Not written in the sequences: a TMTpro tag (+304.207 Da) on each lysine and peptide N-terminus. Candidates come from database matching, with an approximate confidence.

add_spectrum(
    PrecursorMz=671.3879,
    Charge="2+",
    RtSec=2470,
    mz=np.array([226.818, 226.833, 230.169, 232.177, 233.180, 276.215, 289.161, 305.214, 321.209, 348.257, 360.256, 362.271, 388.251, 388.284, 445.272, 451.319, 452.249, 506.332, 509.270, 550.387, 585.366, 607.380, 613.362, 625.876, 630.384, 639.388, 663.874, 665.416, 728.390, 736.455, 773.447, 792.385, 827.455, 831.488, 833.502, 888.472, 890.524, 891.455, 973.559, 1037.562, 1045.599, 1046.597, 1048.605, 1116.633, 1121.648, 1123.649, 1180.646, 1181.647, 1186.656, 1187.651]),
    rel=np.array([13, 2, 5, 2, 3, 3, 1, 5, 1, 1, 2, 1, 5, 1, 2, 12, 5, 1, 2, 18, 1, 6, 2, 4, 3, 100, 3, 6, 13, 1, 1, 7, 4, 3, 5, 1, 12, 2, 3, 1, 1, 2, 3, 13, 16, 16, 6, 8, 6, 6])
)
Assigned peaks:
y1 451.319
y2 550.387
y3 665.416
y4 736.455
y5 833.502
y6 890.524
b1 452.249
b2 509.270
b5 792.385
b6 891.455
b2-CH4SO 445.272
b4-CH4SO 613.362
b5-CH4SO 728.390
b6-CH4SO 827.455
p-CH4SO 2+ 639.388
cleaved tag 305.214
Leading candidate: M[+15.9949]GPADVK - 0.99
PTMs: oxidation on M1
Elemental formula: C46[13C]14H102N10[15N]4O17S
Mass error: -0.5 ppm
Backbone bonds with an ion: 6 of 6
Protein match: Uncharacterized protein (Bd0644, Q6MQ41)
Order not fixed by the main ion series: none

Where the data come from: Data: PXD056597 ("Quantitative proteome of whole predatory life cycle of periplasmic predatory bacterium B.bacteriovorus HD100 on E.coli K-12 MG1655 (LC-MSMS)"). The sample under study is from Bdellovibrio bacteriovorus HD100. Recorded for this sample: strain: HD100 and K-12 MG1655; material: cell pellet; genotype: wild type; medium: Ca/HEPES buffer. Enzyme: trypsin. Source instrument: Orbitrap Fusion Lumos.